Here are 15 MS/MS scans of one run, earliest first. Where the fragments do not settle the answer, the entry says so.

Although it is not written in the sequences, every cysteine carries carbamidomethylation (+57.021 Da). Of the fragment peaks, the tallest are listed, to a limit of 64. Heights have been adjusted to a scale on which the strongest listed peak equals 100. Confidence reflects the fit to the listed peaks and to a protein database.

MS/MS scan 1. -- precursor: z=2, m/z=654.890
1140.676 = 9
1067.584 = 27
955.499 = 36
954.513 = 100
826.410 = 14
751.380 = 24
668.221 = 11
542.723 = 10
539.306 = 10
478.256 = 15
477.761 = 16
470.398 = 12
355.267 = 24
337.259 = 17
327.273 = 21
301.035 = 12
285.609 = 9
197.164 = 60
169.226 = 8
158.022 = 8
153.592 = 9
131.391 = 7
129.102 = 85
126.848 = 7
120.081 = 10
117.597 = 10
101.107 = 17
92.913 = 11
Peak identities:
| m/z | ion |
|---|---|
| 954.513 | y8 |
| 477.761 | y8^2 |
| 1067.584 | y9 |
| 355.267 | b3 |
| 129.102 | y1-H2O |
| 337.259 | b3-H2O |
| 101.107 | a1 |
| 327.273 | a3 |
| 539.306 | internal PWVR |
Putative peptide: KILPWVRPDGK, probability 60% or something unlisted, probability 40%

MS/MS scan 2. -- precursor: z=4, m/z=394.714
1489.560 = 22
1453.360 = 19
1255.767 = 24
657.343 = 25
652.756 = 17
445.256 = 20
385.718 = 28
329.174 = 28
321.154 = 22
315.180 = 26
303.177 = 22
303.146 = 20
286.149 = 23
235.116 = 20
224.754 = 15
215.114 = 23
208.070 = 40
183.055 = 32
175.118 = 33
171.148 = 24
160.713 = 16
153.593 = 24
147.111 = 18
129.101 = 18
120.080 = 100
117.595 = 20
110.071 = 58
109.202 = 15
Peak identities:
| m/z | ion |
|---|---|
| 175.118 | y1 |
| 303.177 | y2 |
| 657.343 | b6 |
| 329.174 | b6^2 |
| 385.718 | b7^2 |
| 286.149 | y2-NH3 |
| 235.116 | internal HP |
| 110.071 | imm H |
| 120.080 | imm F |
Putative peptide: ATHPLHLFINEQR, probability 90%
From protein: Uncharacterized protein (NITMOv2_2498, A0A0K2GD89)
Position in protein: 35-47
Stretches of unproven order: A1-H6, F8-E11

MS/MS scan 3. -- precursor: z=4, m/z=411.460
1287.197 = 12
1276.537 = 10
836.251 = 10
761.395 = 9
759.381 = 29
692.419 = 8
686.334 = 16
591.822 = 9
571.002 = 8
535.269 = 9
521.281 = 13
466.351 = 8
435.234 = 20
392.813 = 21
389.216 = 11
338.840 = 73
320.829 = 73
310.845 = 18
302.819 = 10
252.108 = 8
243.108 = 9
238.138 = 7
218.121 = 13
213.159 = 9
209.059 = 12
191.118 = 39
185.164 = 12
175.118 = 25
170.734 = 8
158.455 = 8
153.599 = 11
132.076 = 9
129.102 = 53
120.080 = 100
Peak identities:
| m/z | ion |
|---|---|
| 175.118 | y1 |
| 435.234 | y3 |
| 218.121 | y3^2 |
| 686.334 | y5 |
| 535.269 | y8^2 |
| 191.118 | a2 |
| 120.080 | imm F |
Putative peptide: AFNQLVFHNHPYR, probability 90%
From protein: Putative Zn-dependent peptidase, M16 family (NITMOv2_4177, A0A0K2GIW3)
Position in protein: 185-197
Stretches of unproven order: A1-L5, V6-H8, N9-H10, P11-Y12

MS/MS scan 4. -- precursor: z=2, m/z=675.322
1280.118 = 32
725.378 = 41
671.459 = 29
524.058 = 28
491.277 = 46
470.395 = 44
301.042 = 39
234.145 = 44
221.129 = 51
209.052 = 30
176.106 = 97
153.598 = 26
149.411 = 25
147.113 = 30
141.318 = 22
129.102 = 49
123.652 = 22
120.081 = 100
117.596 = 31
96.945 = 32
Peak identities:
| m/z | ion |
|---|---|
| 147.113 | y1 |
| 234.145 | y2 |
| 491.277 | y5 |
| 725.378 | y7 |
| 129.102 | y1-H2O |
| 221.129 | a2 |
| 120.081 | imm F |
Putative peptide: FTTGAM[Oxidation]SFGSISK, probability 90%
From protein: Glutamate synthase [NADPH] large chain (gltB, A0A0K2GHL8)
Position in protein: 880-892
Stretches of unproven order: F1-M6, S7-F8, G9-I11

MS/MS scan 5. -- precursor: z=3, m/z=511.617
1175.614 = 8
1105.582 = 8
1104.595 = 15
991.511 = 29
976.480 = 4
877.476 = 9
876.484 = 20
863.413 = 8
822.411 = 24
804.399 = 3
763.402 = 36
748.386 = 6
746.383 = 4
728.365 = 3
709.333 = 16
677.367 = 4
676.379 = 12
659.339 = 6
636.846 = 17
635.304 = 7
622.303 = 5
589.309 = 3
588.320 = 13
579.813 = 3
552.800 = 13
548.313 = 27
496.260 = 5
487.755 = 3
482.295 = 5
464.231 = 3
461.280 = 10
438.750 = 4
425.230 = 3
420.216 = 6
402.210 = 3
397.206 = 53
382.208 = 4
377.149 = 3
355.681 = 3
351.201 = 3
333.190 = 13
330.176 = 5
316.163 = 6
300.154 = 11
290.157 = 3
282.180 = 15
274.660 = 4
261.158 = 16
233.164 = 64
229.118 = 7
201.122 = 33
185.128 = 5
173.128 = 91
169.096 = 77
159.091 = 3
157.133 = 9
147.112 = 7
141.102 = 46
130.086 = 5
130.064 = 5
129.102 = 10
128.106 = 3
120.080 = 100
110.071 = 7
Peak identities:
| m/z | ion |
|---|---|
| 147.112 | y1 |
| 461.280 | y4 |
| 548.313 | y5 |
| 274.660 | y5^2 |
| 763.402 | y7 |
| 382.208 | y7^2 |
| 876.484 | y8 |
| 438.750 | y8^2 |
| 991.511 | y9 |
| 496.260 | y9^2 |
| 1104.595 | y10 |
| 552.800 | y10^2 |
| 588.320 | y11^2 |
| 636.846 | y12^2 |
| 261.158 | b2 |
| 129.102 | y1-H2O |
| 130.086 | y1-NH3 |
| 659.339 | y6-NH3 |
| 330.176 | y6-NH3^2 |
| 746.383 | y7-NH3 |
| 233.164 | a2 |
| 141.102 | internal PA-CO |
| 157.133 | internal AI-CO |
| 169.096 | internal PA |
| 185.128 | internal AI |
| 229.118 | internal ID |
| 282.180 | internal PAI |
| 300.154 | internal AID |
| 316.163 | internal FPA |
| 397.206 | internal PAID |
| 402.210 | internal SGTR |
| 120.080 | imm F |
Putative peptide: IFPAIDISQSGTRK, probability 99%
From protein: Transcription termination factor Rho (rho, A0A0K2G8R5)
Position in protein: 359-372
Stretches of unproven order: I1-F2, S8-Q9, G11-R13
Apparently also in the isolation window: TVLSGTMWK (2+, m/z 511.77): b2 201.122, y2 333.190, y3 464.231, y5 622.303, y6 709.333, y7 822.411

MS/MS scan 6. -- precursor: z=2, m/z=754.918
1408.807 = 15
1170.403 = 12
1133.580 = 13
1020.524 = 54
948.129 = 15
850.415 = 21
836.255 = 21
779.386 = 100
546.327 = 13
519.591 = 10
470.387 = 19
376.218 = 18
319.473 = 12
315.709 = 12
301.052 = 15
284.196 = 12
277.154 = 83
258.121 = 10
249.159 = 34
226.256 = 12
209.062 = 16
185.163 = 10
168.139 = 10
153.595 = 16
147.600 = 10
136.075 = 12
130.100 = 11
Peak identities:
| m/z | ion |
|---|---|
| 779.386 | y8 |
| 850.415 | y9 |
| 1020.524 | y11 |
| 277.154 | b2 |
| 376.218 | b3 |
| 546.327 | b5 |
| 249.159 | a2 |
| 284.196 | internal LGL |
| 136.075 | imm Y |
Putative peptide: LYVLGLAPAAHGGNR, probability 90%
From protein: Type-5 uracil-DNA glycosylase (NITMOv2_0411, A0A0K2G8C0)
Position in protein: 66-80
Stretches of unproven order: L1-Y2, P8-R15

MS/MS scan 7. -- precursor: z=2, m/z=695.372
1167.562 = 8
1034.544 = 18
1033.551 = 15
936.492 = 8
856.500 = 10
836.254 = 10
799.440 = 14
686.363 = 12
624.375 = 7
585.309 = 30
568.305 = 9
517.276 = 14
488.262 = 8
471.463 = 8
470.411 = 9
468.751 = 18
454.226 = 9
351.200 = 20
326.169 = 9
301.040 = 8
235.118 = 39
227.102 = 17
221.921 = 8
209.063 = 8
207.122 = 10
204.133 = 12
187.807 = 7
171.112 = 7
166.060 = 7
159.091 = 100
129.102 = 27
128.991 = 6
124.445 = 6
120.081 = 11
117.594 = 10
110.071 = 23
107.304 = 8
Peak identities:
| m/z | ion |
|---|---|
| 204.133 | y2 |
| 351.200 | y3 |
| 488.262 | y4 |
| 585.309 | y5 |
| 686.363 | y6 |
| 799.440 | y7 |
| 936.492 | y8 |
| 468.751 | y8^2 |
| 1033.551 | y9 |
| 517.276 | y9^2 |
| 171.112 | b2 |
| 129.102 | y1-H2O |
| 207.122 | internal PH-CO |
| 235.118 | internal PH |
| 110.071 | imm H |
| 120.081 | imm F |
| 159.091 | imm W |
Putative peptide: VAWPHLTPHFGK, probability 99%
From protein: Plastocyanin-like domain-containing protein (NITMOv2_3660, A0A0K2GHG0)
Position in protein: 673-684
Stretches of unproven order: V1-A2, G11-K12

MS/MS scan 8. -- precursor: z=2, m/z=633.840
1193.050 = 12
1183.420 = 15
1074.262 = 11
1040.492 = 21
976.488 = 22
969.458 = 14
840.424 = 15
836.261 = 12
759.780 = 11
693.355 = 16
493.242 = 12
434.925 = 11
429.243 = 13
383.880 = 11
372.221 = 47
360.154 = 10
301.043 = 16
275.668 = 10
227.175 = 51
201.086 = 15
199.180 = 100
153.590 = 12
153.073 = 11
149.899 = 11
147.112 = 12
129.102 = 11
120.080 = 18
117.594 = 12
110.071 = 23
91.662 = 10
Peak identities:
| m/z | ion |
|---|---|
| 147.112 | y1 |
| 493.242 | y4 |
| 693.355 | y6 |
| 840.424 | y7 |
| 969.458 | y8 |
| 1040.492 | y9 |
| 227.175 | b2 |
| 129.102 | y1-H2O |
| 429.243 | y4-CH4SO |
| 199.180 | a2 |
| 201.086 | internal AE |
| 120.080 | imm F |
Putative peptide: ILAEFSLM[Oxidation]AQK, probability 99%
From protein: Transcriptional regulatory protein LiaR (liaR, A0A0K2G7I0)
Position in protein: 135-145
Stretches of unproven order: S6-L7, M8-Q10

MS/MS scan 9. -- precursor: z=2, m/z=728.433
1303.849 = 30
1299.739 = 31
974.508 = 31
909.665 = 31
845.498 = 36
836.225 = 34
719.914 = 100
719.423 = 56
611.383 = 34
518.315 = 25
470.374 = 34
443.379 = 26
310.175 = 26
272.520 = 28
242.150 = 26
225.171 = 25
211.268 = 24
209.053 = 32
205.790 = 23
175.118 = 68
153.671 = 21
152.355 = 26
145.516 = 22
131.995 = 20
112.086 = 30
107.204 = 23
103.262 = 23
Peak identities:
| m/z | ion |
|---|---|
| 175.118 | y1 |
| 845.498 | y8 |
| 974.508 | y9 |
| 1299.739 | y12 |
| 611.383 | b5 |
| 719.423 | parent-H2O^2 |
| 719.914 | parent-NH3^2 |
| 242.150 | internal LQ |
| 112.086 | imm R-NH3 |
Putative peptide: RLVIEALQTGLSR, probability 90%
From protein: Ribosomal-protein-alanine N-acetyltransferase (rimI, A0A0K2GAC1)
Position in protein: 94-106
Stretches of unproven order: L2-I4, A6-S12

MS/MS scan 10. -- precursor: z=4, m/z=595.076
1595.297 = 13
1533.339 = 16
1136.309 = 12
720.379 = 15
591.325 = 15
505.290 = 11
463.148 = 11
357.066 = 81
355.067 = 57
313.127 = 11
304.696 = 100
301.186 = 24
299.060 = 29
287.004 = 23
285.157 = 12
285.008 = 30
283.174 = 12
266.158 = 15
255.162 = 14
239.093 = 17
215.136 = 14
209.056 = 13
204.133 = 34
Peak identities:
| m/z | ion |
|---|---|
| 204.133 | y2 |
| 505.290 | y5 |
| 591.325 | y11^2 |
| 266.158 | b2 |
| 301.186 | y6-NH3^2 |
| 720.379 | y13-NH3^2 |
Putative peptide: HKTLGVEGVQFHPESILTTVGK, probability 60% or something unlisted, probability 40%

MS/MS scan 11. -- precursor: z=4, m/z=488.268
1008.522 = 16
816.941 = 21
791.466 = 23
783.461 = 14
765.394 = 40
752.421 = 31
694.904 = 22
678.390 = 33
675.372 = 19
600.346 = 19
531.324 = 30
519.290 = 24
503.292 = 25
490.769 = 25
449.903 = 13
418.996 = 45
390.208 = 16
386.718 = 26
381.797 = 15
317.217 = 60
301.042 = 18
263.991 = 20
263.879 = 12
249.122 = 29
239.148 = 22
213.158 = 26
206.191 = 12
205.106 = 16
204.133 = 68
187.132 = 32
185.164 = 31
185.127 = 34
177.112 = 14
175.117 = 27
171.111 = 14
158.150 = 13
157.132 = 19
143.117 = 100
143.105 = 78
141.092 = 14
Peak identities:
| m/z | ion |
|---|---|
| 175.117 | y1 |
| 519.290 | y5 |
| 675.372 | y7 |
| 386.718 | y8^2 |
| 694.904 | y13^2 |
| 752.421 | y14^2 |
| 816.941 | y15^2 |
| 171.111 | b2 |
| 600.346 | y6-H2O |
| 143.117 | a2 |
Putative peptide: GIFEDLLRPHPGVVSSAR, probability 90%
From protein: Mercuric transport protein MerT (NITMOv2_4203, A0A0K2GHY6)
Position in protein: 233-250
Stretches of unproven order: G1-I2, L6-H10, G12-V13, V14-A17

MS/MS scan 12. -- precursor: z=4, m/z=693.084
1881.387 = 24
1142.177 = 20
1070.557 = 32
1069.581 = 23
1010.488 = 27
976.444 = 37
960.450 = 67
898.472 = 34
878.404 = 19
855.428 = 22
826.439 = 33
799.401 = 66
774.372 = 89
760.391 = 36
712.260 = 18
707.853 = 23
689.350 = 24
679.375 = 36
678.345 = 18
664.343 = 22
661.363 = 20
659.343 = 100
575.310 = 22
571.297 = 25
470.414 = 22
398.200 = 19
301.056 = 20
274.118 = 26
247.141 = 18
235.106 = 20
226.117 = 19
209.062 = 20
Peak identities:
| m/z | ion |
|---|---|
| 575.310 | y5 |
| 799.401 | y7 |
| 898.472 | y8 |
| 1070.557 | y10 |
| 571.297 | y11^2 |
| 664.343 | y12^2 |
| 707.853 | y13^2 |
Putative peptide: AKGNNVTDFSGTYSWATAVSHTELGR, probability 90%
From protein: Putative NiFe hydrogenase large subunit (NITMOv2_1640, A0A088NAA0)
Position in protein: 328-353
Stretches of unproven order: A1-Y13, T17-A18, S20-H21, T22-R26

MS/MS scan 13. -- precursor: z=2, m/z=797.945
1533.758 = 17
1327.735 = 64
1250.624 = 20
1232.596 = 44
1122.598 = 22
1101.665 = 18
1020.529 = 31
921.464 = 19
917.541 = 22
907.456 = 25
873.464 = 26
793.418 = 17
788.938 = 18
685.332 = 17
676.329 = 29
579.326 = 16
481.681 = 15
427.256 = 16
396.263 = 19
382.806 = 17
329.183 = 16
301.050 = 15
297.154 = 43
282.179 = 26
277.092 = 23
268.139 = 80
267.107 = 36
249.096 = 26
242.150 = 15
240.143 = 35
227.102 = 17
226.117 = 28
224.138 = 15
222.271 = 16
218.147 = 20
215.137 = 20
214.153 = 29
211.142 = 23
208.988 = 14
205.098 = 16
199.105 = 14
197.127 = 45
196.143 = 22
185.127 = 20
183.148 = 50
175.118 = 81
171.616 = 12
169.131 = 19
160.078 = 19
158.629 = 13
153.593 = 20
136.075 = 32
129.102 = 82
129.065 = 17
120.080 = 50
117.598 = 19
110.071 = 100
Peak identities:
| m/z | ion |
|---|---|
| 175.118 | y1 |
| 917.541 | y8 |
| 1101.665 | y10 |
| 1327.735 | y12 |
| 268.139 | b2 |
| 907.456 | b8 |
| 1020.529 | b9 |
| 240.143 | a2 |
| 788.938 | parent-H2O^2 |
| 329.183 | internal QIS |
Putative peptide: [Gln->pyro-Glu]-QRPEAITQISSLLR, probability 90%
From protein: XRE family transcriptional regulator (NITMOv2_4844, A0A0K2GKR1)
Position in protein: 79-92
Stretches of unproven order: Q1-R2, P3-E4, A5-I6, T7-Q8, S10-L13

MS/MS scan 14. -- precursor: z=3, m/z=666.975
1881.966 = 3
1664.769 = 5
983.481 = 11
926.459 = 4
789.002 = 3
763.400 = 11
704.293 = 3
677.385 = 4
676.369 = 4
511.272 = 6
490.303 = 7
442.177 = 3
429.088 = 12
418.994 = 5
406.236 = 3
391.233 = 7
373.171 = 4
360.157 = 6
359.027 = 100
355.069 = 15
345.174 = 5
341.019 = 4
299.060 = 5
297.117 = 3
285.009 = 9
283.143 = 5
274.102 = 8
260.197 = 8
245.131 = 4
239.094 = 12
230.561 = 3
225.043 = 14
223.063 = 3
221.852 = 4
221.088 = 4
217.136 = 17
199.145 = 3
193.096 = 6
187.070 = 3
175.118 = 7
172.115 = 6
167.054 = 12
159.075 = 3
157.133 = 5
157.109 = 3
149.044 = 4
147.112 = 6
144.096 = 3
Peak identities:
| m/z | ion |
|---|---|
| 147.112 | y1 |
| 260.197 | y2 |
| 391.233 | y3 |
| 490.303 | y4 |
| 676.369 | y6 |
| 763.400 | y7 |
| 926.459 | y8 |
| 983.481 | y9 |
| 245.131 | b2 |
| 360.157 | b3 |
| 217.136 | a2 |
| 274.102 | internal DAS |
| 373.171 | internal SADV |
Putative peptide: MLDASSTFYGYSADVMLK, probability 99%
Stretches of unproven order: M1-L2, A4-Y9, A13-D14

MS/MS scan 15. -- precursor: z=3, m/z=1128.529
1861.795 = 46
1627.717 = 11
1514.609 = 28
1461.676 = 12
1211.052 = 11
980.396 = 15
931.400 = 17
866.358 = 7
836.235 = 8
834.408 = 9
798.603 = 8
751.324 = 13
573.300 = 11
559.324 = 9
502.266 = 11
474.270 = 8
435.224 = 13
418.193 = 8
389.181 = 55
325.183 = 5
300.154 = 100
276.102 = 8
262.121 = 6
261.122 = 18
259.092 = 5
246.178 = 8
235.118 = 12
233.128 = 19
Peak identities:
| m/z | ion |
|---|---|
| 246.178 | y2 |
| 751.324 | y6 |
| 866.358 | y7 |
| 980.396 | y9 |
| 1514.609 | y14 |
| 1627.717 | y15 |
| 1861.795 | y17 |
| 931.400 | y17^2 |
| 300.154 | b3 |
| 233.128 | internal YP-CO |
| 235.118 | internal PH |
| 259.092 | internal EE |
| 261.122 | internal YP |
| 389.181 | internal PYQ |
| 502.266 | internal PYQI |
| 573.300 | internal PYQIA |
Putative peptide: VEAYPYQIAFNLLPHIGSFNEGGDCSEEVK, probability 90%
From protein: Aspartate-semialdehyde dehydrogenase (asd, A0A0K2G9M1)
Position in protein: 190-219
Stretches of unproven order: V1-A3, Y4-L13, P14-H15, G17-E21, C25-E28, V29-K30

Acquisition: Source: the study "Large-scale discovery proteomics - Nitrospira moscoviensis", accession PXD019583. Organism of origin: Nitrospira moscoviensis. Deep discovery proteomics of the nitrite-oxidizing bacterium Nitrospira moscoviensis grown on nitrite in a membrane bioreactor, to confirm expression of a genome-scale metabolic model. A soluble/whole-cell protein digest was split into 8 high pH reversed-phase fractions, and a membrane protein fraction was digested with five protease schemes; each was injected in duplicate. The protein sample was treated with trypsin for digestion. Mass spectrometer used: Q Exactive.